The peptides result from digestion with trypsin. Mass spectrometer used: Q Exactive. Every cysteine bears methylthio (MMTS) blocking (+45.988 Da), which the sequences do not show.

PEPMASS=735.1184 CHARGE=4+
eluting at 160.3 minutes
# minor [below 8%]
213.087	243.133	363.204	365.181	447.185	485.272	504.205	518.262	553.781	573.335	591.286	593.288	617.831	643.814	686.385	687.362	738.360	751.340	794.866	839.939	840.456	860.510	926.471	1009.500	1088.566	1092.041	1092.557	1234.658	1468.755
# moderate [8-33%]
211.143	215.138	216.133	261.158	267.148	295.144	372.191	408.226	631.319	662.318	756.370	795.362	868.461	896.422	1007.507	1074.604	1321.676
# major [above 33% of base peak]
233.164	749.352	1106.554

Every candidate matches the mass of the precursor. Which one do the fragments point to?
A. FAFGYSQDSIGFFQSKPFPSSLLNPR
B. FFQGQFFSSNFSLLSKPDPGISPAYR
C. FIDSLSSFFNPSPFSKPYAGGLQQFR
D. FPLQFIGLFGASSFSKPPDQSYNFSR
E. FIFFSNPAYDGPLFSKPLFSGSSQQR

Candidate E: FIFFSNPAYDGPLFSKPLFSGSSQQR. b and y ions matched to peaks: 0 for A, 2 for B, 1 for C, 0 for D and 17 for E.

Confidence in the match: 0.99
Marked peaks: 211.143: PL internal; 216.133: SK internal; 233.164: a2+; 261.158: b2+; 267.148: FF-CO internal; 295.144: FF internal; 363.204: FSK internal; 408.226: b3+; 447.185: PAYD internal; 504.205: PAYDG internal; 518.262: y4+; 553.781: y10++; 573.335: PLFSK internal; 617.831: y11++; 662.318: y6+; 738.360: b6-H2O+; 749.352: y7+; 756.370: b6+; 839.939: y15++; 868.461: y16++; 896.422: y8+; 1007.507: y18++; 1009.500: y9+; 1106.554: y10+; 1234.658: y11+; 1321.676: y12+; 1468.755: y13+